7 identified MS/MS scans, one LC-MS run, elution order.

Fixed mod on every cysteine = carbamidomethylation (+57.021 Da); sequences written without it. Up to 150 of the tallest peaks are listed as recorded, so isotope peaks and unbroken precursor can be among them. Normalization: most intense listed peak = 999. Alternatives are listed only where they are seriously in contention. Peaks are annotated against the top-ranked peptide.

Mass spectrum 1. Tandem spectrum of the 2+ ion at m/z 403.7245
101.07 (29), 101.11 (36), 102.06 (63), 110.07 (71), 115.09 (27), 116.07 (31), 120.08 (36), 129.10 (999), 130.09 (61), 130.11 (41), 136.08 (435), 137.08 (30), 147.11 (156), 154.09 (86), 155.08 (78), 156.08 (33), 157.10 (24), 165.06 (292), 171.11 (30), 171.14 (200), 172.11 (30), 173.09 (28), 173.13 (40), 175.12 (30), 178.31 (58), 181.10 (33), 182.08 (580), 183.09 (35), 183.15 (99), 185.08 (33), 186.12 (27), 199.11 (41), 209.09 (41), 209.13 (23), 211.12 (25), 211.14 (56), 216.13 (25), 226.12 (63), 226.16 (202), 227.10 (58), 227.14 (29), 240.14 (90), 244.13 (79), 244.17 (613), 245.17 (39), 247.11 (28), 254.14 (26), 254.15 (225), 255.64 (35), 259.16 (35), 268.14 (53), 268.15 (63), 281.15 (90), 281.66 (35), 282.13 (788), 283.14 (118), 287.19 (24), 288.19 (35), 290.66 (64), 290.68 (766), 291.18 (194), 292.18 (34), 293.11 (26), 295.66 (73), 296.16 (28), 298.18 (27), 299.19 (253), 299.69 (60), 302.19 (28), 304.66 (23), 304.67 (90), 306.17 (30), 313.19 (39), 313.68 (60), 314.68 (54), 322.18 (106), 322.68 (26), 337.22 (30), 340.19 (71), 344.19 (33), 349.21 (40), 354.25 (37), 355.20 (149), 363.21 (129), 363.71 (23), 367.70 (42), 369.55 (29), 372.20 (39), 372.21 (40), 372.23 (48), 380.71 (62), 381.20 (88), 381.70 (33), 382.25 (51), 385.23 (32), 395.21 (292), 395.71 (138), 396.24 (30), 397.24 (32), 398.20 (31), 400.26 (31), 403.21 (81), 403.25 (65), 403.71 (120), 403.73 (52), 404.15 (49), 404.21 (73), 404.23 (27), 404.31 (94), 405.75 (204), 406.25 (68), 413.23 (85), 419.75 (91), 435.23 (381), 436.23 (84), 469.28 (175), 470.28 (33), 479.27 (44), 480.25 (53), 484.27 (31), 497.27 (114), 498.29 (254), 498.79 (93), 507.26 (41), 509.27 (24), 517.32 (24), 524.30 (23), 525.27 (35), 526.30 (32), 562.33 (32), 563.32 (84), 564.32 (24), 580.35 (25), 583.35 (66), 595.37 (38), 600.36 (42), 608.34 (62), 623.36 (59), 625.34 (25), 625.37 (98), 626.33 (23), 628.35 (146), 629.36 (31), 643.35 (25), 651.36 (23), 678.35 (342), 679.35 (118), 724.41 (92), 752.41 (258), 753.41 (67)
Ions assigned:
101.11  a1
136.08  immonium Y
137.08  immonium Y iso1
182.08  y1
183.09  y1 iso1
216.13  a2
226.12  b2-H2O
227.10  b2-NH3
244.13  b2
254.15  int(PGV)
281.15  y2
304.67  b6-NH3²⁺
313.19  b6²⁺
355.20  b3-NH3
372.23  b3
382.25  int(KPGV)
395.21  precursor-NH3²⁺
395.71  precursor-NH3²⁺ iso1
398.20  int(DKPG)
403.73  precursor²⁺
404.23  precursor²⁺ iso1
435.23  y4
436.23  y4 iso1
469.28  b4
470.28  b4 iso1
509.27  b5-NH3
526.30  b5
563.32  y5
564.32  y5 iso1
608.34  b6-NH3
625.37  b6
678.35  y6
679.35  y6 iso1
First choice: KDKPGVY, 0.99
Mods: none; Formula: C37H59N9O11; Error: +1.3 ppm; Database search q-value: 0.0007

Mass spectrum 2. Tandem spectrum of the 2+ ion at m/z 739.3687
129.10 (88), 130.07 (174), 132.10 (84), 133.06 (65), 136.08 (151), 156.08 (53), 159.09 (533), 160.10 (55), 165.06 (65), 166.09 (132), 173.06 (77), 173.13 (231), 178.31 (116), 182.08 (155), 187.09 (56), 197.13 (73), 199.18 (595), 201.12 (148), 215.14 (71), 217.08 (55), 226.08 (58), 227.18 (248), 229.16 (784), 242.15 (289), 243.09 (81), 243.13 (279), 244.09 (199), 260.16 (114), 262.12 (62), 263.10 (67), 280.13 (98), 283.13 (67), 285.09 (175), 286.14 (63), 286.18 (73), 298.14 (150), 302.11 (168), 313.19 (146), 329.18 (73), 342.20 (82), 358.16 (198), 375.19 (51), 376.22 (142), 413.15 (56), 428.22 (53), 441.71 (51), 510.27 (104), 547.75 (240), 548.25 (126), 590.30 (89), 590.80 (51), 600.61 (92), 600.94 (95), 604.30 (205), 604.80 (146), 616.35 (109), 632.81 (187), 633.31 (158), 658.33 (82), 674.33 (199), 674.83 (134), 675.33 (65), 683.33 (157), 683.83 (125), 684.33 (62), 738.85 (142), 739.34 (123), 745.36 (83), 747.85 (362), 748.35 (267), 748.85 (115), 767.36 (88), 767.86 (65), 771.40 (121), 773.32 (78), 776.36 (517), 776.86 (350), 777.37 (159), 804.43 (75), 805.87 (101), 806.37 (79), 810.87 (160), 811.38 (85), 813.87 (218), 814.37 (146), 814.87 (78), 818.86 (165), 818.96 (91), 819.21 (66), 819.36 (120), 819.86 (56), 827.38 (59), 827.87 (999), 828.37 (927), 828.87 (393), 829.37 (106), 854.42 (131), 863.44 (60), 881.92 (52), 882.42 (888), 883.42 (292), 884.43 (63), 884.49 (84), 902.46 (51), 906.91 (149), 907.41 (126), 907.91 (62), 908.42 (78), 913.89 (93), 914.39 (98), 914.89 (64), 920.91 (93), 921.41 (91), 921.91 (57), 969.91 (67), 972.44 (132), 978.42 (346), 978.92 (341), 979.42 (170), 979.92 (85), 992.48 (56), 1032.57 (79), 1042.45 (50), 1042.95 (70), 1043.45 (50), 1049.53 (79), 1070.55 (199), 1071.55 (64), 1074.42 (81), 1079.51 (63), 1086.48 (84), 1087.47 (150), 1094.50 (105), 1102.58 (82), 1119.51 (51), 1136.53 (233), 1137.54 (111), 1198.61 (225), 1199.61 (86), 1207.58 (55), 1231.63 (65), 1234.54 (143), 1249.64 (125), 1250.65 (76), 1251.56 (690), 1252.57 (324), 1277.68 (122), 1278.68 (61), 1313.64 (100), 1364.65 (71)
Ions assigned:
166.09  y1
199.18  a2
227.18  b2
262.12  y2-H2O
263.10  y2-NH3
280.13  y2
286.14  int(LDG)
342.20  b3
428.22  int(LGEQ)
771.40  b7
863.44  y7
884.49  b8
992.48  y8
1070.55  b10
1071.55  b10 iso1
1079.51  y9
1119.51  y10-NH3
1136.53  y10
1137.54  y10 iso1
1198.61  b11
1199.61  b11 iso1
1234.54  y11-NH3
1251.56  y11
1252.57  y11 iso1
1364.65  y12
First choice: LLDGSERLGEQNF, 0.99
Mods: none; Formula: C63H100N18O23; Error: +1.3 ppm; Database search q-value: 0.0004; Taxon: Homo sapiens

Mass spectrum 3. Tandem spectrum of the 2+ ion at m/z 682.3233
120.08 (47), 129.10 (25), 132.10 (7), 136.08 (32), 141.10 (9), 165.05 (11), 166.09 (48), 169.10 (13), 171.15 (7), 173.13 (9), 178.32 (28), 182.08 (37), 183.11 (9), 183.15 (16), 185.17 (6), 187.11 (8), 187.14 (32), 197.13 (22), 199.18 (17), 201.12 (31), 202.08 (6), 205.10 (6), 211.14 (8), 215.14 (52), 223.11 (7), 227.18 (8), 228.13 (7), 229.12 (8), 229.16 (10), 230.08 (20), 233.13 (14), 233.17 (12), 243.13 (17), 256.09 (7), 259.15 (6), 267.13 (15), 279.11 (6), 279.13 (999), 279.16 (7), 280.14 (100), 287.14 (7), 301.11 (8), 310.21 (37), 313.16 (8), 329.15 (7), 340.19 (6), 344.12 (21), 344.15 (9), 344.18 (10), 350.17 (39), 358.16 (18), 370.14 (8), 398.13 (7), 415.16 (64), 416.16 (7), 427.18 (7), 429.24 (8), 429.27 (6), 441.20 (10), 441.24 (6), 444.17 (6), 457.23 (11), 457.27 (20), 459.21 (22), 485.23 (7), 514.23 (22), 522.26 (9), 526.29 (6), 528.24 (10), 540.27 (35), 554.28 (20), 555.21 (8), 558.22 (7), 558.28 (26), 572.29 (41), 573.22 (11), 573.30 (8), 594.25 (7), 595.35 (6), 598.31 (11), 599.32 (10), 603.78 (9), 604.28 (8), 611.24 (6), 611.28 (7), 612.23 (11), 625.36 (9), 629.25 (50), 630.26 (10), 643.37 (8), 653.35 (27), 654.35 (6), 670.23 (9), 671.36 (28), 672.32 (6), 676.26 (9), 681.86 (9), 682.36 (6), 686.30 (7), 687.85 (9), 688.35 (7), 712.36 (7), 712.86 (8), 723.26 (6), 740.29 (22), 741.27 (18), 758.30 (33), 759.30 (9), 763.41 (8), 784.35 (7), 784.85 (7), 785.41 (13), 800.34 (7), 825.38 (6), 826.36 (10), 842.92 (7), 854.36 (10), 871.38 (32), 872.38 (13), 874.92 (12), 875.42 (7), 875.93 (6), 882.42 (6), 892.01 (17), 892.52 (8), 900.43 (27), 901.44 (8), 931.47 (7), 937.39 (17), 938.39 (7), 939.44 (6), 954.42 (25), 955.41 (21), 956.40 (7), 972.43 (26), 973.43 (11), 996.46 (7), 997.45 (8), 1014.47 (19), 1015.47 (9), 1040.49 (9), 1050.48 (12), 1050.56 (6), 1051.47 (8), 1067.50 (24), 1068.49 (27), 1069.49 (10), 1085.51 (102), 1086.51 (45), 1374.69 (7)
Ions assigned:
136.08  immonium Y
141.10  int(AP-CO)
169.10  int(AP)
182.08  y1
187.14  a2
197.13  b2-H2O
202.08  int(ND-CO)
215.14  b2
230.08  int(ND)
243.13  int(IE)
279.13  y2
280.14  y2 iso1
301.11  int(DNA)
310.21  b3-H2O
329.15  int(DVN)
344.12  int(NDN)
344.15  int(EDV)
344.18  int(TIE)
350.17  y3
358.16  int(IED)
415.16  int(NDNA)
416.16  int(NDNA) iso1
429.27  a4
444.17  int(DVND)
457.23  int(IEDV)
457.27  b4
459.21  int(TIED)
554.28  b5-H2O
572.29  b5
573.30  b5 iso1
643.37  a6
653.35  b6-H2O
654.35  b6-H2O iso1
671.36  b6
676.26  y6-NH3
785.41  b7
882.42  b8-H2O
900.43  b8
901.44  b8 iso1
996.46  b9-H2O
997.45  b9-NH3
1014.47  b9
1015.47  b9 iso1
1067.50  b10-H2O
1068.49  b10-NH3
1069.49  b10-NH3 iso1
1085.51  b10
1086.51  b10 iso1
First choice: ITIEDVNDNAPY, 0.99
Mods: none; Formula: C59H90N14O23; Error: +1.3 ppm; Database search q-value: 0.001; Taxon: Homo sapiens

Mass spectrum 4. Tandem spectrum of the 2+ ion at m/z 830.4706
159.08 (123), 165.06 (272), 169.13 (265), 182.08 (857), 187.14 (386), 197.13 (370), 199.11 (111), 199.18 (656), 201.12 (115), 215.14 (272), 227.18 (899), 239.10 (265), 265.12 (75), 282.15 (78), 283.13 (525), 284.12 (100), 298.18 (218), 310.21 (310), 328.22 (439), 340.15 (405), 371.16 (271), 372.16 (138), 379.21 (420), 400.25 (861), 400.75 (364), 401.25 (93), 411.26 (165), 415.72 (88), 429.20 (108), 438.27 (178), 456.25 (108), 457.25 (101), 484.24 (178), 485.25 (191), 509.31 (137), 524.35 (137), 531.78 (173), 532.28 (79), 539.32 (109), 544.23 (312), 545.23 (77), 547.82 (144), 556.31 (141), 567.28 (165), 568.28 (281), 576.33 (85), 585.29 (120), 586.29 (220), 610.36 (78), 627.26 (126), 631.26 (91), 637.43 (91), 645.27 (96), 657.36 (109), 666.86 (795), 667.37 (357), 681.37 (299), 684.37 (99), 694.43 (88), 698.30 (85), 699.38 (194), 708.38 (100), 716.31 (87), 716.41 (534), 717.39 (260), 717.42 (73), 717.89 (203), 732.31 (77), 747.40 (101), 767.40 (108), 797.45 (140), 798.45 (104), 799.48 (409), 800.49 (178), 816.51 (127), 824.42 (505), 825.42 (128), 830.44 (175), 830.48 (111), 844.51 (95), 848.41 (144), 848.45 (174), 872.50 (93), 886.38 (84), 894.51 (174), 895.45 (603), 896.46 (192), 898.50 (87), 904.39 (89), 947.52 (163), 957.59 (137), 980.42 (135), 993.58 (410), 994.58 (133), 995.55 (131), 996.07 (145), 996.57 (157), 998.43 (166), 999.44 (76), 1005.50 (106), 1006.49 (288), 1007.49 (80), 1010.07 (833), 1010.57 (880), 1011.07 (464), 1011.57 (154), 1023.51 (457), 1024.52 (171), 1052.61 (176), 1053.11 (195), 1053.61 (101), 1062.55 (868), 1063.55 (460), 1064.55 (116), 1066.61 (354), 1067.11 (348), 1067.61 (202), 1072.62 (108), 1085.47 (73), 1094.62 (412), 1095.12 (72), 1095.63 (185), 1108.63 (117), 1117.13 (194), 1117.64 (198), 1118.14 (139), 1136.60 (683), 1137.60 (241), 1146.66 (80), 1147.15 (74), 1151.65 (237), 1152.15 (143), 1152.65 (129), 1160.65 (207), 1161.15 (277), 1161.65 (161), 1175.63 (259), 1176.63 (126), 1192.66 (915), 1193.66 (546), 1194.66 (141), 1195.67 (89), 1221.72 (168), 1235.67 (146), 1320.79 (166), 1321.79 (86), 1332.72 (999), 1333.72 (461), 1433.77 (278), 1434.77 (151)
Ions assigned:
182.08  y1
199.18  a2
227.18  b2
239.10  y2
298.18  int(TPV)
310.21  b3-H2O
328.22  b3
340.15  y3
411.26  int(ITPV)
438.27  int(PVLQ)
509.31  int(PVLQA)
524.35  b5
637.43  b6
666.86  y13²⁺
667.37  y13²⁺ iso1
708.38  y14-H2O²⁺
717.39  y14²⁺
717.89  y14²⁺ iso1
767.40  y7
824.42  y8
825.42  y8 iso1
830.48  precursor²⁺
895.45  y9
896.46  y9 iso1
1005.50  y10-H2O
1006.49  y10-NH3
1007.49  y10-NH3 iso1
1023.51  y10
1024.52  y10 iso1
1136.60  y11
1137.60  y11 iso1
1221.72  b12
1235.67  y12
1320.79  b13
1321.79  b13 iso1
1332.72  y13
1333.72  y13 iso1
1433.77  y14
1434.77  y14 iso1
First choice: LITPVLQAGKAEVTGY, 0.99
Mods: none; Formula: C76H126N18O23; Error: +1.4 ppm; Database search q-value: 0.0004; Taxon: Homo sapiens

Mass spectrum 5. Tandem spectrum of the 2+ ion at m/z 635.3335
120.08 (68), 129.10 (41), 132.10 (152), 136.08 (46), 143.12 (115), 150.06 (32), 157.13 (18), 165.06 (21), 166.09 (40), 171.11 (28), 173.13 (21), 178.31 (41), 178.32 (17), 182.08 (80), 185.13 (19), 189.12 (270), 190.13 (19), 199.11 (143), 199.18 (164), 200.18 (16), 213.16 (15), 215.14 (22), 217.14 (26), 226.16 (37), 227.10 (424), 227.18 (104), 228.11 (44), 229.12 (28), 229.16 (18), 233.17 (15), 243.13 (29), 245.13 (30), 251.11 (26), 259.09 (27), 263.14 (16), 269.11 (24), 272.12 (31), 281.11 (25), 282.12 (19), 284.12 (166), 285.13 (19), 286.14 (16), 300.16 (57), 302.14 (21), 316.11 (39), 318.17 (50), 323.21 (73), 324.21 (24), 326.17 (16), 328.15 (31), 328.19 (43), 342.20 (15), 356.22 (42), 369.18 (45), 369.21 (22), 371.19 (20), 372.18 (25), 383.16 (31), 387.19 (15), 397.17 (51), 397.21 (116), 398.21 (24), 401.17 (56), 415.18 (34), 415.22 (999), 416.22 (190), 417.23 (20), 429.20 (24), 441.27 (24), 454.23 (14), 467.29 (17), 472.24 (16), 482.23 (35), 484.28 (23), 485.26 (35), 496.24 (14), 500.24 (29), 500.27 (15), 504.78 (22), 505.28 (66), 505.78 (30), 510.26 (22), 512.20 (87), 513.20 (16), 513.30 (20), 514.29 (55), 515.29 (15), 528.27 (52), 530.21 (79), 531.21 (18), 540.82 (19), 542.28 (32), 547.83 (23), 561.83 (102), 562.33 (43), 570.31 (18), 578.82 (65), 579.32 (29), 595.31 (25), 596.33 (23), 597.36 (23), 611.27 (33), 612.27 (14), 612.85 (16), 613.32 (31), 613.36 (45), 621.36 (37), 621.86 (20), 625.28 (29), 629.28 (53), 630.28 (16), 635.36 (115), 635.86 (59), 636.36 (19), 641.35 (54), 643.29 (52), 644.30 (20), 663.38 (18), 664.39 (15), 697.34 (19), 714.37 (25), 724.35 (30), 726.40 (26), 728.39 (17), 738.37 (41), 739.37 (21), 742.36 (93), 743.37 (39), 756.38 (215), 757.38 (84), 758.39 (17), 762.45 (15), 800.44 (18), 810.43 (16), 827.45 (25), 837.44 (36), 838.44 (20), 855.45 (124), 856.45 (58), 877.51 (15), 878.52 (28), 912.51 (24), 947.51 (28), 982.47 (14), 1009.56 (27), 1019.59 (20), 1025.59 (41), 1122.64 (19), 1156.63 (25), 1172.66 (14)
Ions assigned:
132.10  y1
171.11  y2-H2O
189.12  y2
190.13  y2 iso1
199.11  int(PE-CO)
199.18  a2
200.18  a2 iso1
215.14  int(IE-CO)
227.10  int(PE)
227.18  b2
228.11  int(PE) iso1
243.13  int(IE)
259.09  int(EE)
272.12  int(GVD)
284.12  int(PEG)
285.13  int(PEG) iso1
286.14  int(EGV)
300.16  y3-H2O
316.11  int(EEG)
318.17  y3
326.17  int(VPE)
356.22  b3
371.19  int(GVDV)
372.18  int(IEE)
397.21  y4-H2O
398.21  y4-H2O iso1
401.17  int(EGVD)
415.18  int(EEGV)
415.22  y4
416.22  y4 iso1
417.23  y4 iso2
429.20  int(IEEG)
485.26  b4
514.29  y5
515.29  y5 iso1
542.28  b5
613.36  a6
641.35  b6
728.39  y7
738.37  b7-H2O
739.37  b7-H2O iso1
756.38  b7
757.38  b7 iso1
758.39  b7 iso2
827.45  a8
837.44  b8-H2O
838.44  b8-H2O iso1
855.45  b8
856.45  b8 iso1
First choice: LIEEGVDVPEGL, 0.90; or DLGEVELVEPGL, 0.05
Another sequence also explains some of the peaks.
Mods: none; Formula: C56H92N12O21; Error: +1.9 ppm

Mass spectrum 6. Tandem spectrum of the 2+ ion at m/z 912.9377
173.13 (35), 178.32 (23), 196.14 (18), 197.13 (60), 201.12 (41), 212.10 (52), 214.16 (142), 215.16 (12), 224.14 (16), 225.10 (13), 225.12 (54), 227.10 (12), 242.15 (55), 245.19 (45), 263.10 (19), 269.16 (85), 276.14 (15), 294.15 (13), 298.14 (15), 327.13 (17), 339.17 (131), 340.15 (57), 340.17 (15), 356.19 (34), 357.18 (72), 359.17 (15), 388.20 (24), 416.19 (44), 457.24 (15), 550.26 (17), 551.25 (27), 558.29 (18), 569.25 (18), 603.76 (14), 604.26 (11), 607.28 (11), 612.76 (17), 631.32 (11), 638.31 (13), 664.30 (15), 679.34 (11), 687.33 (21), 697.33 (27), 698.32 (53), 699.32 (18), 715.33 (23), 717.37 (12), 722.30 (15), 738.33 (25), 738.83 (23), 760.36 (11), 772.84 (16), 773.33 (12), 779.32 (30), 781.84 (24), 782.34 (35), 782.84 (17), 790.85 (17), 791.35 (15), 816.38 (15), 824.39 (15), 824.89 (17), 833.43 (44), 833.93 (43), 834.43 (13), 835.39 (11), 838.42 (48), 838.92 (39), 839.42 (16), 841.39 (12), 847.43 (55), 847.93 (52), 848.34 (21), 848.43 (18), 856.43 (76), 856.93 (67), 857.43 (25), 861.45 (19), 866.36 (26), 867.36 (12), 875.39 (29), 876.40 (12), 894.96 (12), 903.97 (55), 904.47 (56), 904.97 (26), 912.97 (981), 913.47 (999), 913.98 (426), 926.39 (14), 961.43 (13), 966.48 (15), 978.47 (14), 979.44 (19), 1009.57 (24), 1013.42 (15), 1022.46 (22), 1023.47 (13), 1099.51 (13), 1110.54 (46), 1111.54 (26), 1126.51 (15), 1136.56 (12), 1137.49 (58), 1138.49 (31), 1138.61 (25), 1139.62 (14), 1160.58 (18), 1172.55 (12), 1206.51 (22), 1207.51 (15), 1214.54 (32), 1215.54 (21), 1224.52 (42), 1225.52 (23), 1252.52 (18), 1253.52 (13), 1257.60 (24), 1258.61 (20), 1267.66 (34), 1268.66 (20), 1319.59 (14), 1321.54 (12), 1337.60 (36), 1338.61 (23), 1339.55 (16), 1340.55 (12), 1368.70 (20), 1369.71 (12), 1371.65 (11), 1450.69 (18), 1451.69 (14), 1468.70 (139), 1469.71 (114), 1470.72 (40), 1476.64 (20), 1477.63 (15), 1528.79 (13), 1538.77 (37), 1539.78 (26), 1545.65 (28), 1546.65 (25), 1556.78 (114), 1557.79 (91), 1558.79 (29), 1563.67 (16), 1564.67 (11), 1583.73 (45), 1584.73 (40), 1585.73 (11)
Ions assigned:
214.16  a2
215.16  a2 iso1
224.14  b2-H2O
225.12  b2-NH3
242.15  b2
245.19  y2
327.13  int(DPN)
339.17  b3-H2O
340.15  b3-NH3
340.17  b3-H2O iso1
357.18  b3
359.17  int(PNF)
416.19  int(PNFG)
550.26  b5-H2O
551.25  b5-NH3
607.28  b11-H2O²⁺
631.32  int(PNFGSK)
697.33  b6-H2O
698.32  b6-NH3
699.32  b6-NH3 iso1
738.33  b13-H2O²⁺
738.83  b13-H2O²⁺ iso1
781.84  b14-H2O²⁺
782.34  b14-H2O²⁺ iso1
782.84  b14-H2O²⁺ iso2
790.85  b14²⁺
791.35  b14²⁺ iso1
841.39  b8-H2O
966.48  y8
1099.51  b10-NH3
1110.54  y10
1111.54  y10 iso1
1214.54  b11-NH3
1215.54  b11-NH3 iso1
1257.60  y11
1258.61  y11 iso1
1371.65  y12
1450.69  y13-H2O
1451.69  y13-H2O iso1
1468.70  y13
1469.71  y13 iso1
1470.72  y13 iso2
1476.64  b13-NH3
1477.63  b13-NH3 iso1
1563.67  b14-NH3
1564.67  b14-NH3 iso1
1583.73  y14
1584.73  y14 iso1
1585.73  y14 iso2
First choice: QIDPNFGSKEDFDSLL, 0.90
Mods: none; Formula: C81H121N19O29; Error: +1.7 ppm; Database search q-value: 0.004; Taxon: Homo sapiens

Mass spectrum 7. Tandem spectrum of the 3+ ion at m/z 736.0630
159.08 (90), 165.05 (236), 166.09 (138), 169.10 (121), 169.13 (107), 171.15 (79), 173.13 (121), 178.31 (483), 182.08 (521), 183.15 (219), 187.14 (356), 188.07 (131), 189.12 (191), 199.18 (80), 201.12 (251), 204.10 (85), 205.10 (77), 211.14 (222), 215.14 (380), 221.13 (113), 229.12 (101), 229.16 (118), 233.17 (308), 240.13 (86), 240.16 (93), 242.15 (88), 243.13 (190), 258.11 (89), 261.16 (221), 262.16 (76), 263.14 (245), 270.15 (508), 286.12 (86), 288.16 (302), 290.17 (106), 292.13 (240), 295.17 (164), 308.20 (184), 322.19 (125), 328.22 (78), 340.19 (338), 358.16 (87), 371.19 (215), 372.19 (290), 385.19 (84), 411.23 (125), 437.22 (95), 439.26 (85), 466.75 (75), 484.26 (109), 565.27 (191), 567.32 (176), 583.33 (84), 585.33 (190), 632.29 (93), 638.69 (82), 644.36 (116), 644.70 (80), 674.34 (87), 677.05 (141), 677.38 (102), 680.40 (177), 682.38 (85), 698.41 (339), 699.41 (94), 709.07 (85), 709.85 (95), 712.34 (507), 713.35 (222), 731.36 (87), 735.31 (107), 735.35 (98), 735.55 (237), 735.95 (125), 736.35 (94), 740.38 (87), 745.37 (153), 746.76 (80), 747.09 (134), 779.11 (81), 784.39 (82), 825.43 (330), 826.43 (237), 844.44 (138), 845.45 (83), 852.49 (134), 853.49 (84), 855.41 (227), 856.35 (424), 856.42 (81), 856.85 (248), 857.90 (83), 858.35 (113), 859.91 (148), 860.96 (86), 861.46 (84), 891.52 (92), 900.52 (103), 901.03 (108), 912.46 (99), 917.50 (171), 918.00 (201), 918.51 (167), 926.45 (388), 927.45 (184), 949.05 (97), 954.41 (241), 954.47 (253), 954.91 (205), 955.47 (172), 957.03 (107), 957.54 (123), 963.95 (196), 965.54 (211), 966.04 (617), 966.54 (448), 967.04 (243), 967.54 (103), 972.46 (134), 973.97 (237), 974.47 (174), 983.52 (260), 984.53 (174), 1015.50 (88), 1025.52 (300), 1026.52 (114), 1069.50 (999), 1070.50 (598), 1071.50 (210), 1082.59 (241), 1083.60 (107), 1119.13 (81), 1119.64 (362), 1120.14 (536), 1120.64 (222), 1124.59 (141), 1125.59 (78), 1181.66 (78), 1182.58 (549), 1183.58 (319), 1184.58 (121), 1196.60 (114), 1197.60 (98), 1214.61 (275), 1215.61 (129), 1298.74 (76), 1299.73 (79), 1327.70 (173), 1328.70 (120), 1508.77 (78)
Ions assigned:
182.08  y1
187.14  a2
215.14  b2
286.12  int(PGM)
295.17  y2
328.22  b3
371.19  int(LEQ)
385.19  int(PGMV)
439.26  b4-H2O
484.26  int(PGMVV)
567.32  b5-H2O
583.33  int(PGMVVV)
585.33  b5
680.40  b6-H2O
698.41  b6
699.41  b6 iso1
740.38  y6
852.49  b8
853.49  b8 iso1
855.41  y7
856.42  y7 iso1
926.45  y8
927.45  y8 iso1
983.52  b9
984.53  b9 iso1
1025.52  y9
1026.52  y9 iso1
1082.59  b10
1083.60  b10 iso1
1124.59  y10
1125.59  y10 iso1
1181.66  b11
1508.77  y14
First choice: TILEQIPGMVVVADKTSELY, 0.99
Mods: none; Formula: C99H164N22O32S; Error: +3.1 ppm; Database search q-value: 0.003; Taxon: Homo sapiens

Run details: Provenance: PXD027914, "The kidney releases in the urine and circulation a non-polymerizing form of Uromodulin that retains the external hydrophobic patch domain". The sample comes from Homo sapiens. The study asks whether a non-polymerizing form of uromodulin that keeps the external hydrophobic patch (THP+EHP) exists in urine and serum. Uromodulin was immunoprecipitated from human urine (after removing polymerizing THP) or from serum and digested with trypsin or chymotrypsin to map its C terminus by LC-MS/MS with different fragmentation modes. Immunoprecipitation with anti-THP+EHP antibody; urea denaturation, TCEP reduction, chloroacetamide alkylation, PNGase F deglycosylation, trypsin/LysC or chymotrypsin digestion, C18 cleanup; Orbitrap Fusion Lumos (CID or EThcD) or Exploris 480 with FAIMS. Sample conditions: method: Orbitrap Fusion Lumos, chymotrypsin digest, EThcD. Protease: chymotrypsin. Fragmentation technique: HCD.